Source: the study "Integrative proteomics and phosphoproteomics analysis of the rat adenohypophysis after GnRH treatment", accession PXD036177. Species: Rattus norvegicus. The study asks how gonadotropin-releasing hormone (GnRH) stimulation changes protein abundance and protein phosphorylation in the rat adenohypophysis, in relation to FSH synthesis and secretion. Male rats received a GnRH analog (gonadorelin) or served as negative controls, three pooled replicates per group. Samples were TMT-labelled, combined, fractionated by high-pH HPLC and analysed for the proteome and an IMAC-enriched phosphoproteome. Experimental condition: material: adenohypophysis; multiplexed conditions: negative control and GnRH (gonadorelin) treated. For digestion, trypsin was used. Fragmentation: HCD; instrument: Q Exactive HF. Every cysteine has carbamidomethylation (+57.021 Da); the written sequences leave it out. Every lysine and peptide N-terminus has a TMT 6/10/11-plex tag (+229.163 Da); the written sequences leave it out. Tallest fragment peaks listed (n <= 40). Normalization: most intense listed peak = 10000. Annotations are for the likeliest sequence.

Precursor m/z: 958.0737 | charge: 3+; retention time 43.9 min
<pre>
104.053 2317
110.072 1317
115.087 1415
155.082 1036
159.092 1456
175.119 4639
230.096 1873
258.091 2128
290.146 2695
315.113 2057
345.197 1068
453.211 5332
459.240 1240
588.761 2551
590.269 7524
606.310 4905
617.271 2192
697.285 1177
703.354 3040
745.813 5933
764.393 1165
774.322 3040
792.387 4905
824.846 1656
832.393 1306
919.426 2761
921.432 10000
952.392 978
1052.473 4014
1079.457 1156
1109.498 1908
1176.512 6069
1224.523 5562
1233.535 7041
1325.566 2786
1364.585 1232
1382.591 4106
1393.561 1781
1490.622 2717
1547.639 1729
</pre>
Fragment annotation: 175.119 is y1 +R | 290.146 is y2 +D | 453.211 is y3 +Y | 590.269 is y4 +H | 703.354 is y5 +I | 832.393 is y6 +E | 919.426 is y7 +S | 1079.457 is y8 +C | 1176.512 is y9 +P | 588.761 is y9++ | 1233.535 is y10 +G | 617.271 is y10++ | 1393.561 is y11 +C | 697.285 is y11++ | 1490.622 is y12 +P | 745.813 is y12++ | 1547.639 is y13 +G | 774.322 is y13++ | 824.846 is y14++ +T | 345.197 is b1 +D | 459.240 is b2 +N | 606.310 is b3 +F | 792.387 is b4 +W | 921.432 is b5 +E | 1052.473 is b6 +M | 1109.498 is b7 +G | 1224.523 is b8 +D | 1325.566 is b9 +T | 1382.591 is b10 +G | 1364.585 is b10-H2O | 764.393 is a4 | 952.392 is p-NH3+++ | 155.082 is internal GP | 230.096 is internal PC-CO | 258.091 is internal PC | 315.113 is internal GPC | 104.053 is imm(M) | 110.072 is imm(H) | 159.092 is imm(W)
Leading candidate: DNFWEMGDTGPCGPCSEIHYDR (0.99)
Modified residues: only the fixed ones | Elemental formula: C119[13C]4H175N32[15N]O41S3 | Calculated mass: 2871.1890 Da | Intensity explained: 99% | Neutral mass: 2871.199 Da | Order not shown by the fragments: none